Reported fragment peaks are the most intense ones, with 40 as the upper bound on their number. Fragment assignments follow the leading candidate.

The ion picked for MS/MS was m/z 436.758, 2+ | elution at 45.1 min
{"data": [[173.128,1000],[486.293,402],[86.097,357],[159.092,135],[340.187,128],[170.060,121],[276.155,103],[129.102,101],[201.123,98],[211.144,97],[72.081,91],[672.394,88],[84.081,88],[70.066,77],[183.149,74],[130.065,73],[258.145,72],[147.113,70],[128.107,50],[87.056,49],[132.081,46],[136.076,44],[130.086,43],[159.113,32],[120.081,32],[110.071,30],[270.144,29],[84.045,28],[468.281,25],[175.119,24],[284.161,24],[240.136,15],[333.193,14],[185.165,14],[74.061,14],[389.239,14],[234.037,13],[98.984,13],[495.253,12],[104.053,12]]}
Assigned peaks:
70.066,P immonium
72.081,V immonium
84.045,E-H2O immonium
84.081,K-NH3 immonium
86.097,L/I immonium
129.102,y1-H2O
130.086,y1-NH3
147.113,y1
173.128,a2
183.149,PL-CO internal
201.123,b2
211.144,PL internal
258.145,y2-H2O
270.144,b3-H2O
276.155,y2
284.161,SVP internal
340.187,PLE internal
389.239,y3
468.281,y4-H2O
486.293,y4
672.394,y6
Candidate sequences:
  SISVPLEK 99%
PTMs: none; Molecular formula: C39H69N9O13; Cleavages seen: 5 of 7; Stretches of unproven order: S1-I2, S3-V4

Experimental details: The sample under study is from Dreissena polymorpha. Proteins were cut into peptides with trypsin. MS used: Q Exactive HF.